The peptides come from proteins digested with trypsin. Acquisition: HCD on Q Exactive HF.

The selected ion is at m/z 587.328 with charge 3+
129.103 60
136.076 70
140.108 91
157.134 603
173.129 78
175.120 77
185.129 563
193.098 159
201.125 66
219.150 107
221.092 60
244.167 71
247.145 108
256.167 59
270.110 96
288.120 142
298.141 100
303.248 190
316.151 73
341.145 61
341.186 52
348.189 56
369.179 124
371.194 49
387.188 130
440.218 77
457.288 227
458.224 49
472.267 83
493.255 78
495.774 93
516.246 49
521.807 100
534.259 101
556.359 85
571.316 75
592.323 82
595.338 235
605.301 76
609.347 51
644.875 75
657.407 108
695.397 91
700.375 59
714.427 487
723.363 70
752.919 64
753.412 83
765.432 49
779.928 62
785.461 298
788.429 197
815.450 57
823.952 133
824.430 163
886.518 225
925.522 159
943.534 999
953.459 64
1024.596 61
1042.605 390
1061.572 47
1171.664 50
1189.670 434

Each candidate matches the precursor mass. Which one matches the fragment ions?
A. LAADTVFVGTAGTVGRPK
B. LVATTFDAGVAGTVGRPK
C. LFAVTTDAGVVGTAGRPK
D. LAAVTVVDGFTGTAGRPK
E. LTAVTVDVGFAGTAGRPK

(A)
b and y ions matched to peaks: 22 for A, 7 for B, 4 for C, 7 for D and 4 for E.

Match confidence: 99%
Marked peaks: y10 943.53, a2 157.13, b2 185.13, y7 714.43, y12 1189.67, y11 1042.61, y8 785.46, y12^2+ 595.34, y4 457.29, y9 886.52, y16^2+ 788.43, y10-18 925.52, internal ADT 288.12, y17^2+ 823.95, internal ADTV 387.19, internal VF 247.15, y6 657.41, internal VF-28 219.15, y11^2+ 521.81, internal DTV-18 298.14, internal ADT-18 270.11, y14^2+ 695.40, y5 556.36, y10^2+ 472.27, internal TV-28 173.13, b6 571.32, y13^2+ 644.88, internal DTV 316.15, y2 244.17, internal TV 201.13, y15^2+ 752.92, y16-17^2+ 779.93, y11-18 1024.60, y1-18 129.10, b3 256.17, b7-18 700.38, y12-18 1171.66, b4 371.19